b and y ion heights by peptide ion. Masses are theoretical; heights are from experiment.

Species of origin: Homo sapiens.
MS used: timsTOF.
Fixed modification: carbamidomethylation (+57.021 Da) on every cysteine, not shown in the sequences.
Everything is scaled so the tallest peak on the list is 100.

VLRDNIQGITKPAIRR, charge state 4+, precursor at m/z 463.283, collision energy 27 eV
306.701 / 20% [y5++]
356.211 / 17% [b6++]
370.748 / 14% [y6++]
421.272 / 15% [y7++]
477.814 / 6% [y8++]
484.288 / 12% [b4]
506.325 / 30% [y9++]
515.341 / 10% [y4]
570.354 / 25% [y10++]
598.331 / 100% [b5]
612.394 / 40% [y5]
711.415 / 20% [b6]
740.489 / 10% [y6]
741.431 / 17% [y13++]
839.473 / 8% [b7]
841.537 / 12% [y7]
896.495 / 12% [b8]
1011.642 / 9% [y9]

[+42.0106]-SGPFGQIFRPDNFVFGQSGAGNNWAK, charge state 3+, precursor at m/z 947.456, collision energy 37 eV
404.229 / 46% [y3]
516.767 / 24% [b9++]
518.272 / 32% [y4]
618.791 / 36% [y12++]
632.315 / 53% [y5]
679.828 / 78% [b12++]
689.337 / 38% [y6]
729.357 / 29% [b7]
753.362 / 79% [b13++]
802.896 / 53% [b14++]
817.395 / 29% [y8]
876.425 / 29% [b8]
876.431 / 40% [b15++]
904.941 / 44% [b16++]
968.971 / 55% [b17++]
1012.487 / 36% [b18++]
1032.486 / 16% [y10]
1040.997 / 100% [b19++]
1076.516 / 20% [b20++]
1089.507 / 29% [y11]
1105.027 / 44% [b21++]
1162.048 / 46% [b22++]
1219.070 / 54% [b23++]
1312.109 / 43% [b24++]

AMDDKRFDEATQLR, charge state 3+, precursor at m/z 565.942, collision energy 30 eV
359.171 / 73% [b6++]
416.262 / 41% [y3]
490.219 / 39% [b8++]
588.346 / 58% [y5]
632.344 / 100% [y10++]
689.857 / 38% [y11++]
717.389 / 42% [y6]
747.371 / 78% [y12++]
812.891 / 80% [y13++]
832.416 / 41% [y7]
979.484 / 16% [y8]

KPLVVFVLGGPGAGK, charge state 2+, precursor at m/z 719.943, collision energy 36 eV
339.239 / 23% [b3]
429.246 / 40% [y5]
438.307 / 100% [b4]
486.267 / 34% [y6]
537.376 / 32% [b5]
543.289 / 80% [y7]
656.373 / 13% [y8]
755.441 / 37% [y9]
783.513 / 41% [b7]
896.597 / 37% [b8]
902.509 / 58% [y10]
1001.578 / 87% [y11]
1100.646 / 73% [y12]
1213.730 / 34% [y13]
1235.751 / 6% [b13]
1310.783 / 18% [y14]

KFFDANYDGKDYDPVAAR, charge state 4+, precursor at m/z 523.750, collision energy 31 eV
257.161 / 53% [y5++]
317.193 / 51% [y3]
416.262 / 63% [y4]
423.239 / 50% [b3]
513.314 / 98% [y5]
538.266 / 31% [b4]
609.303 / 16% [b5]
628.341 / 36% [y6]
651.293 / 69% [b11++]
723.346 / 43% [b6]
790.339 / 100% [b13++]
791.405 / 17% [y7]
886.409 / 40% [b7]
906.432 / 48% [y8]
1001.436 / 24% [b8]
1058.458 / 30% [b9]

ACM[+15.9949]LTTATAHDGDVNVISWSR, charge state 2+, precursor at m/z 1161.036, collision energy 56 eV
448.230 / 100% [y3]
648.346 / 95% [y5]
960.526 / 62% [y8]
1132.575 / 31% [y10]
1246.519 / 73% [b12]
1247.601 / 64% [y11]
1384.660 / 62% [y12]

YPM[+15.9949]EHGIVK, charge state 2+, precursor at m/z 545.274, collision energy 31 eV
246.181 / 97% [y2]
408.159 / 24% [b3]
553.346 / 59% [y5]
682.388 / 100% [y6]
829.424 / 23% [y7]
844.366 / 61% [b7]
926.476 / 42% [y8]
943.434 / 40% [b8]

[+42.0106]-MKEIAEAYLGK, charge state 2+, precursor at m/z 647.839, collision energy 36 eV
302.153 / 23% [b2]
317.218 / 42% [y3]
431.196 / 22% [b3]
480.282 / 32% [y4]
544.280 / 100% [b4]
551.319 / 34% [y5]
615.317 / 11% [b5]
680.361 / 38% [y6]
744.360 / 14% [b6]
751.398 / 58% [y7]
815.397 / 25% [b7]
864.483 / 20% [y8]
978.460 / 23% [b8]
993.525 / 51% [y9]
1091.544 / 18% [b9]
1121.620 / 38% [y10]
1148.566 / 17% [b10]

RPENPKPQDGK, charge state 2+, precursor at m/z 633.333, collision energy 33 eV
497.247 / 27% [b4]
544.273 / 100% [y5]
722.394 / 7% [b6]
1062.533 / 24% [b9]
1119.554 / 24% [b10]

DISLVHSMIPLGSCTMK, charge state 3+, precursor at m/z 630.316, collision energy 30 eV
379.201 / 56% [y3]
429.234 / 49% [b4]
442.221 / 59% [b8++]
447.215 / 52% [y8++]
498.763 / 49% [b9++]
503.757 / 34% [y9++]
681.322 / 87% [y12++]
683.285 / 47% [y6]
752.394 / 8% [b7]
796.369 / 26% [y7]
830.915 / 100% [y15++]
883.434 / 38% [b8]
893.422 / 42% [y8]
996.518 / 38% [b9]
1224.578 / 25% [y11]